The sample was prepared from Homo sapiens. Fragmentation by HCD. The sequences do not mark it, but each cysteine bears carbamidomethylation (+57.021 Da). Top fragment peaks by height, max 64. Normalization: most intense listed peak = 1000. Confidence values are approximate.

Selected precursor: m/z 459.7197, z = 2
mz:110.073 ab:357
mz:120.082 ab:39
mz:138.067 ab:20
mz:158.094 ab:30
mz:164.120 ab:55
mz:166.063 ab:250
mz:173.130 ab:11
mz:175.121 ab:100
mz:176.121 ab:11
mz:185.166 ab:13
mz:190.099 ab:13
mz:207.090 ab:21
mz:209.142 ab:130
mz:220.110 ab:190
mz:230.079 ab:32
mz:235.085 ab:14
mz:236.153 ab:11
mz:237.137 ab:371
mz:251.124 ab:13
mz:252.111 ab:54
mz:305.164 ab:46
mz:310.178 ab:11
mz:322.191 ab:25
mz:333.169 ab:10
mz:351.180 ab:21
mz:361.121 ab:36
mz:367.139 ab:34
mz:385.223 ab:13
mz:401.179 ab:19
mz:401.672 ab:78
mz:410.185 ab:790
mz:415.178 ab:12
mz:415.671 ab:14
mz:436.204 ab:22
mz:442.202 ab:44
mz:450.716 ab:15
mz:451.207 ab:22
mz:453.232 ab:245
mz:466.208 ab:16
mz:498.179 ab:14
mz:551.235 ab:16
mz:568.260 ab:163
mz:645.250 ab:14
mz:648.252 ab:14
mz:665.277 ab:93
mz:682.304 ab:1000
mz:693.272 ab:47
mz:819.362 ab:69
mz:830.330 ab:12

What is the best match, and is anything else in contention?
VHNDMFR
Certainty: 0.99

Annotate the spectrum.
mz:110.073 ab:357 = imm. H
mz:120.082 ab:39 = imm. F
mz:138.067 ab:20 = none
mz:158.094 ab:30 = y1-NH3+
mz:164.120 ab:55 = none
mz:166.063 ab:250 = none
mz:173.130 ab:11 = none
mz:175.121 ab:100 = y1+
mz:176.121 ab:11 = none
mz:185.166 ab:13 = none
mz:190.099 ab:13 = none
mz:207.090 ab:21 = none
mz:209.142 ab:130 = a2+
mz:220.110 ab:190 = none
mz:230.079 ab:32 = ND internal
mz:235.085 ab:14 = none
mz:236.153 ab:11 = none
mz:237.137 ab:371 = b2+
mz:251.124 ab:13 = none
mz:252.111 ab:54 = HN internal
mz:305.164 ab:46 = y2-NH3+
mz:310.178 ab:11 = none
mz:322.191 ab:25 = y2+
mz:333.169 ab:10 = b3-H2O+
mz:351.180 ab:21 = b3+
mz:361.121 ab:36 = NDM internal
mz:367.139 ab:34 = HND internal
mz:385.223 ab:13 = none
mz:401.179 ab:19 = y6-H2O++
mz:401.672 ab:78 = y6-NH3++
mz:410.185 ab:790 = y6++
mz:415.178 ab:12 = none
mz:415.671 ab:14 = none
mz:436.204 ab:22 = y3-NH3+
mz:442.202 ab:44 = none
mz:450.716 ab:15 = p-H2O++
mz:451.207 ab:22 = p-NH3++
mz:453.232 ab:245 = y3+
mz:466.208 ab:16 = b4+
mz:498.179 ab:14 = HNDM internal
mz:551.235 ab:16 = y4-NH3+
mz:568.260 ab:163 = y4+
mz:645.250 ab:14 = none
mz:648.252 ab:14 = none
mz:665.277 ab:93 = y5-NH3+
mz:682.304 ab:1000 = y5+
mz:693.272 ab:47 = none
mz:819.362 ab:69 = y6+
mz:830.330 ab:12 = none